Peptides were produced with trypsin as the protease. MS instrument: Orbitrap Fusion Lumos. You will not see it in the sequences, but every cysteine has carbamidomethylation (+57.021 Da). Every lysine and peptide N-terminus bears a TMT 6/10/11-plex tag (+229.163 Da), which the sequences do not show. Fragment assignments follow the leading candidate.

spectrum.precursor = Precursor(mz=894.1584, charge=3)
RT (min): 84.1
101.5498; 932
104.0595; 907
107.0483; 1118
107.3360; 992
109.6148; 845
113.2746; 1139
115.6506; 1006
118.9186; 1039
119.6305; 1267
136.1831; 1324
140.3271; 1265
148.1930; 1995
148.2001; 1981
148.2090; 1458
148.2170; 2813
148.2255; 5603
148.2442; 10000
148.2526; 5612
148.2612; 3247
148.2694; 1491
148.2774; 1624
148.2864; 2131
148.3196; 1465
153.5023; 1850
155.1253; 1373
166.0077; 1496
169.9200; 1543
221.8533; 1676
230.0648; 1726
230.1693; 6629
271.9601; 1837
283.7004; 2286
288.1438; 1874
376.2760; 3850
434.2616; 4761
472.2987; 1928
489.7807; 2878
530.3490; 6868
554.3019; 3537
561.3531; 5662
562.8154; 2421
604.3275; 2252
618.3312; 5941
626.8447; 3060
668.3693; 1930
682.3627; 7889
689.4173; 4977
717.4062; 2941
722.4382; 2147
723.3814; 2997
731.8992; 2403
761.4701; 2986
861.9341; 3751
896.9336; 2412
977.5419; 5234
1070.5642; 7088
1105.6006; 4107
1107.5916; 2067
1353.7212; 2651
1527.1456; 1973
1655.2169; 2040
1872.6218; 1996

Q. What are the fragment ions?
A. 230.1693: tag ion | 376.2760: y1 | 472.2987: b2 | 489.7807: b6^2 | 554.3019: b7^2 | 561.3531: y3 | 618.3312: b8^2 | 682.3627: b9^2 | 722.4382: b4 | 723.3814: b10-NH3^2 | 731.8992: b10^2 | 761.4701: y5 | 977.5419: y7 | 1105.6006: y8 | 1107.5916: b7

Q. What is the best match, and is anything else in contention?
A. LELHQQEQQVLQTDTVNAK
How sure: 0.99
Competing matches: n/a

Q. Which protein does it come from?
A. Transmembrane and coiled-coil domain family 3 (TMCC3, A0ABI7ZSM0), residues 405 to 423.

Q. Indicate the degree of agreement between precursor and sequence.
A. Against the calculated m/z of 894.1605, the error is -2.4 ppm.